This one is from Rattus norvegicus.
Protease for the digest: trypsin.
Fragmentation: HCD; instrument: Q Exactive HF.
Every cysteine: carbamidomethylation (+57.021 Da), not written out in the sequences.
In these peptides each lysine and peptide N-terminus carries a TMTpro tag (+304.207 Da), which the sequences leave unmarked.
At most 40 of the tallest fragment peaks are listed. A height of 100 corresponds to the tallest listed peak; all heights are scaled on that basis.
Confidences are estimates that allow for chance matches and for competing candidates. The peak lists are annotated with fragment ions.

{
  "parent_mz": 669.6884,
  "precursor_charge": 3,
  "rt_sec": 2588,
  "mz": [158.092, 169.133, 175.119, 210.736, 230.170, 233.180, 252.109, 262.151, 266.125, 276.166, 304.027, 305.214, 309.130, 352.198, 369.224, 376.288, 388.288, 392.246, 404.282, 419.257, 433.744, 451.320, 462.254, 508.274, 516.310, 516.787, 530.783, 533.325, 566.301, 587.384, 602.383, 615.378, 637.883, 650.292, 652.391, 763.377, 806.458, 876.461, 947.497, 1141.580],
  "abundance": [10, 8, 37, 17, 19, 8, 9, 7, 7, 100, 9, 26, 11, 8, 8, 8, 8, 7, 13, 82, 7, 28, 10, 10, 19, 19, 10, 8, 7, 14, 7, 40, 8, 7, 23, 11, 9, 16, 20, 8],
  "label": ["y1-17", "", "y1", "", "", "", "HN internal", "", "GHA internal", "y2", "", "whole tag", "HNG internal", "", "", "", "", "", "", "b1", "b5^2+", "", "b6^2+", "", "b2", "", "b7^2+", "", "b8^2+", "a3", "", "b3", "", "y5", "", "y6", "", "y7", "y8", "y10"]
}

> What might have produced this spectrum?
1) NPVHNGHALLMQDTR (almost certain, 99%)

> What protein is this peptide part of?
3'-phosphoadenosine 5'-phosphosulfate synthase 2 (Papss2, F7FL77), residues 416 to 430 (shared; other genes: 1).

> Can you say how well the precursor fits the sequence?
Theoretical m/z = 669.6886, thus error = -0.3 ppm.

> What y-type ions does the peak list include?
y1, y2, y5, y6, y7, y8 and y10.